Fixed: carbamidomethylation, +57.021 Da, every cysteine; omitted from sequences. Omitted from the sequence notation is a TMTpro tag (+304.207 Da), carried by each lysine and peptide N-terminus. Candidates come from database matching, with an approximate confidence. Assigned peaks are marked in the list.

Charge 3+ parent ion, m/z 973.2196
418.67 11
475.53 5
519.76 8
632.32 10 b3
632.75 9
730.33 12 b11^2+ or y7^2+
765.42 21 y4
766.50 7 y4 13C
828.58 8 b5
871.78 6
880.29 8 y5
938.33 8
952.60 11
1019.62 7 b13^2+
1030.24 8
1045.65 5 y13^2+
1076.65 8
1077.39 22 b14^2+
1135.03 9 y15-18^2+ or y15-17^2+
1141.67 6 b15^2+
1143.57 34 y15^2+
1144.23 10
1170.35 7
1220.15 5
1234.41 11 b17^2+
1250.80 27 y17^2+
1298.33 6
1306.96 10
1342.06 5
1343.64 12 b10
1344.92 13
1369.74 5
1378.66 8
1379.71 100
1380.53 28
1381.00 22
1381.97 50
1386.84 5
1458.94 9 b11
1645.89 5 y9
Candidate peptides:
#1 ITLPVDFVT(-h2o)ADKFDENAK 40%
#2 ITLPVD(-h2o)FVTADKFDENAK 35%
#3 ITLPVDFVTAD(-h2o)KFDENAK 10%
The fragments leave the site open.
Protein's organism: Mus musculus | Measured neutral mass: 2916.637 Da

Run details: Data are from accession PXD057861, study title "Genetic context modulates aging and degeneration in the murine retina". Species sampled: Mus musculus. The digest was prepared with trypsin. Mass spectrometer Orbitrap Eclipse, fragmentation CID. The fragment scans are low resolution (about ±0.5 m/z).